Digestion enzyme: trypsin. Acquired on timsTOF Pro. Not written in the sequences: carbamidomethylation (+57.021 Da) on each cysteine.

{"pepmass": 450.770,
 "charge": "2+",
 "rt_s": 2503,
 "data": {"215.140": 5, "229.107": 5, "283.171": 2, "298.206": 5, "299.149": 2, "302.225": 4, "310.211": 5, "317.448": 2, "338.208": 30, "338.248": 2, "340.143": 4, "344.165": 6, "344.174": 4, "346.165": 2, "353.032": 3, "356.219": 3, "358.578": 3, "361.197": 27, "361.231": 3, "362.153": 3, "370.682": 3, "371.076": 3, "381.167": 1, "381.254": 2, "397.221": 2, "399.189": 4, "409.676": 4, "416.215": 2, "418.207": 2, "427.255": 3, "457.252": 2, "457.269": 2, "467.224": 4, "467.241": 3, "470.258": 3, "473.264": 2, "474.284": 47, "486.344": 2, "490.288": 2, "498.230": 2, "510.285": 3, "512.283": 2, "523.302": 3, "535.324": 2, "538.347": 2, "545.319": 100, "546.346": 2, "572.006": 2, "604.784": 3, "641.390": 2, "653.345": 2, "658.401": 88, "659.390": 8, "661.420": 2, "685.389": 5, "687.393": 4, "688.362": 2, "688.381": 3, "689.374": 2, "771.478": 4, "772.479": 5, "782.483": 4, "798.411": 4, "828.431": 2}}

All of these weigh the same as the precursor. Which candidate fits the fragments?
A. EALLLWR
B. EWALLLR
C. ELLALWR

ELLALWR, listed as C. A count of matched b and y ions gives 4 for A, 1 for B and 7 for C.

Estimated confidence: 99%
Peak assignments: 545.319: y4+, 658.401: y5+, 474.284: y3+, 338.208: b3-H2O+, 361.197: y2+, 215.140: a2+, 344.174: y2-NH3+, 771.478: y6+, 427.255: b4+, 356.219: b3+, 457.252: y3-NH3+